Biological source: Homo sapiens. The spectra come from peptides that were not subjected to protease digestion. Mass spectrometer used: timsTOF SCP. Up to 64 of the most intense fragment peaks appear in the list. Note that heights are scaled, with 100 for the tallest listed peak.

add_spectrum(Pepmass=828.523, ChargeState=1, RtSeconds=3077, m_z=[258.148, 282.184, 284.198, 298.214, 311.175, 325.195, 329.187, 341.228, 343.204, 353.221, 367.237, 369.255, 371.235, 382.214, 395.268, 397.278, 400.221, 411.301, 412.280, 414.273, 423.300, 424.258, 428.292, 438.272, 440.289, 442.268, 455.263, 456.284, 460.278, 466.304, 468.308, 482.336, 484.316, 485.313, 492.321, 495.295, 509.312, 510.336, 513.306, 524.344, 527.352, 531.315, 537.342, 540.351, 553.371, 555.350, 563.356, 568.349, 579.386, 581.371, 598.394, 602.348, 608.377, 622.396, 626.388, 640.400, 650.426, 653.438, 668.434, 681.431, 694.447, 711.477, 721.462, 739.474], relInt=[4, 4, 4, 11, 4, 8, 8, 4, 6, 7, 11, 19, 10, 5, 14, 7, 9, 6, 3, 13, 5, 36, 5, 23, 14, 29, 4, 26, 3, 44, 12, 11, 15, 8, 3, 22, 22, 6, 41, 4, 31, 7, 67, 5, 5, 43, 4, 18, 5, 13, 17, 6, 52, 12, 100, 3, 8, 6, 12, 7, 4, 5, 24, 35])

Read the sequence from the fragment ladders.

The precursor at m/z 828.523 with charge 1+ has a neutral mass of 827.516 Da.

y ions: C-terminus first, starting mass water plus a proton (19.018):
y(n) 460.278: +441.260 = a stretch that the mass alone does not identify
y(n) 531.315: +71.037 = A
y(n) 602.348: +71.033 = A
Delta mass, final y ion to intact peptide (MH+): 226.18 = tentatively L/I + L/I

b ladder (N-terminus first), start = proton (1.007):
b(n) 298.214: +297.207 = a stretch that the mass alone does not identify
b(n) 369.255: +71.041 = A
b(n) 456.284: +87.029 = S
b(n) 555.350: +99.066 = V
b(n) 626.388: +71.038 = A
b(n) 739.474: +113.086 = L/I
MH+ - H2O - last b ion: 71.04 = A

Combined: (226.18 Da)AASVALA. These steps give only the mass of each gap. I and L are not distinguished.

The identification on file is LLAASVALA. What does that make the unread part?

Gap 226.18 -> LL (226.168)
Total: 827.512 Da calculated, 827.516 Da from the precursor.

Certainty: 90%
Alternatives: LALASGLLA, probability 10%
Ions assigned (best match): 258.148: ASV internal, 284.198: VAL internal, 298.214: b_3+, 329.187: AASV internal, 343.204: LAAS internal, 369.255: b_4+, 371.235: SVAL internal, 428.292: a_5+, 438.272: b_5-H2O+, 442.268: y_5-H2O+, 456.284: b_5+, 460.278: y_5+, 513.306: y_6-H2O+, 527.352: a_6+, 531.315: y_6+, 537.342: b_6-H2O+, 555.350: b_6+, 598.394: a_7+, 602.348: y_7+, 608.377: b_7-H2O+, 626.388: b_7+, 711.477: a_8+, 721.462: b_8-H2O+, 739.474: b_8+